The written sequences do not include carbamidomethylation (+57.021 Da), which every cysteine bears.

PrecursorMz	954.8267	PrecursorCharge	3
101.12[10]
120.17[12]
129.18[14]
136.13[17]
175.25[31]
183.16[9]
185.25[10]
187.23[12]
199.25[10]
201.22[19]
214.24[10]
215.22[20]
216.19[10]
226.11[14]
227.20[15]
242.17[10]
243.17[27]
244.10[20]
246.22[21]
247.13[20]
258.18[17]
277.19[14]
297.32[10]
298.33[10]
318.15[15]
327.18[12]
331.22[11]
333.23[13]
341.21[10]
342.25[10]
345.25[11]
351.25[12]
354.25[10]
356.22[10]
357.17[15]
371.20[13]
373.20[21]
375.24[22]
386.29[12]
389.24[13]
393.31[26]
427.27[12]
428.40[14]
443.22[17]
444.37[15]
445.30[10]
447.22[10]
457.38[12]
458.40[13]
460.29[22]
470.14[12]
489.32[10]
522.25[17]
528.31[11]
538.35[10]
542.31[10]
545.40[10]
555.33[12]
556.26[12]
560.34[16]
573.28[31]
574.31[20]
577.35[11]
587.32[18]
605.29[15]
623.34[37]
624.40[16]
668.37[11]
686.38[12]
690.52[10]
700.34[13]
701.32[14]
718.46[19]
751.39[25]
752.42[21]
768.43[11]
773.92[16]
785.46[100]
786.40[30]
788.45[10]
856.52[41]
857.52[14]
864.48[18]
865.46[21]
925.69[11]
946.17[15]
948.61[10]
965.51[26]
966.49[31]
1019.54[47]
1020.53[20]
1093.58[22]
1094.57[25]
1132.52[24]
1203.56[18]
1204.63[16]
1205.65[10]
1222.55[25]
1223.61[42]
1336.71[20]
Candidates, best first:
* IENTFLTEEQVNQLALYAPQATVNR (0.95)
Elemental formula: C126H200N34O42; Precursor error: +0.8 ppm; Explained intensity: 31%; Bond coverage: 12 of 24; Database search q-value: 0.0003; Precursor neutral mass: 2861.458 Da; Order not fixed by the main ion series: I1-E2, T4-F5, T7-Q13, L14-A15, P19-Q20, T22-N24
Fragment annotation: 120.17: immonium F | 136.13: immonium Y | 175.25: y1 | 243.17: b2 | 357.17: b3 | 371.20: y3-NH3 | 489.32: y4 | 542.31: y5-H2O | 560.34: y5 | 577.35: a5 | 587.32: b5-H2O | 605.29: b5 | 718.46: b6 | 768.43: y7-NH3 | 773.92: b13(2+) | 785.46: y7 | 786.40: y7 M+1 | 856.52: y8 | 857.52: y8 M+1 | 1019.54: y9 | 1020.53: y9 M+1 | 1132.52: y10 | 1203.56: y11 or y21(2+)

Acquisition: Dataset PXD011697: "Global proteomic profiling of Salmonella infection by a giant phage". The sample under study is from Salmonella phage SPN3US. Recorded for this sample: material: cells; medium: M9CA medium with glucose. Proteolysis was carried out with trypsin. Instrument | Orbitrap Fusion Lumos. Low-resolution MS/MS; allow 0.5 m/z on fragment masses.